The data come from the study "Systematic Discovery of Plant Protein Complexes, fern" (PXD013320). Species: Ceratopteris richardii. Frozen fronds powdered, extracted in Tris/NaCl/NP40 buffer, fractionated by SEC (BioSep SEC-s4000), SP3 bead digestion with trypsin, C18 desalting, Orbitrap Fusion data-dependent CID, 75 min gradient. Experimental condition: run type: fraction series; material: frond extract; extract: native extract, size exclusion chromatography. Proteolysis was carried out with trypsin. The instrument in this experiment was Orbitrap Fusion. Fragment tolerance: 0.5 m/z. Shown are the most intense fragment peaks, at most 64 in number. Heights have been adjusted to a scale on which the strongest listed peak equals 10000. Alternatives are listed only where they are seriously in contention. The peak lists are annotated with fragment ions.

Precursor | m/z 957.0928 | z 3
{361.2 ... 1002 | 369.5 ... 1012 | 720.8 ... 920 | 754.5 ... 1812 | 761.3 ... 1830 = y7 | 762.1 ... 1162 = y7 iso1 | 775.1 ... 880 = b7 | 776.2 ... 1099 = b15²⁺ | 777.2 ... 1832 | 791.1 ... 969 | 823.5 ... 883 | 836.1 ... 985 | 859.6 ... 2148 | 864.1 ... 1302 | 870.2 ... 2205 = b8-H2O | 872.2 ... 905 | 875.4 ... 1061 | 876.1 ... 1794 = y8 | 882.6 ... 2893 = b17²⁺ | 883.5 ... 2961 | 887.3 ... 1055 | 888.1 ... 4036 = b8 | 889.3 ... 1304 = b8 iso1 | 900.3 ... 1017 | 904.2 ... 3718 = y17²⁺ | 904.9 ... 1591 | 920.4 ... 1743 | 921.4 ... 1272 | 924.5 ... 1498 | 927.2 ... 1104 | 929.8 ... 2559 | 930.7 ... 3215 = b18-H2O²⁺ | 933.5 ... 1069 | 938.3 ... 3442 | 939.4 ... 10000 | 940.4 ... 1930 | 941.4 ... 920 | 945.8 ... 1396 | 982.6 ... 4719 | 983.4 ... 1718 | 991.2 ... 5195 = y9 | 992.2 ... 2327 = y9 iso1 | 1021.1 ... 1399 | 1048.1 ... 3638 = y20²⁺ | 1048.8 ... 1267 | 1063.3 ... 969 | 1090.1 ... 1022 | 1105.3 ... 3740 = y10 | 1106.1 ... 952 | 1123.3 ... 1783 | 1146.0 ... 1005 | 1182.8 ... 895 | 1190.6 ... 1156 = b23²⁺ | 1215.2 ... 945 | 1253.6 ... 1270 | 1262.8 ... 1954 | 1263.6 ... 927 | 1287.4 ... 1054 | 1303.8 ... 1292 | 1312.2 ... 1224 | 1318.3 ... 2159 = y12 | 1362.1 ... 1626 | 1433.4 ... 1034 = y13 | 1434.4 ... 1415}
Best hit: EVVNSM[Oxidation]VISSGSTEDNVNDDGNTQDVK
ID confidence: 90%
Modifications: oxidation on M6 | Elemental formula: C113H185N33O52S | Error: -0.0 ppm | Intensity explained: 36% | Protein: AIG1-type G domain-containing protein (KP509_01G052900, A0A8T2VGX8) | Protein positions: 198-224 | Taxon: Ceratopteris richardii | Observed mass: 2868.257 Da | Order taken from the database: E1-V7, G11-E14, N16-V17, G21-T23, Q24-K27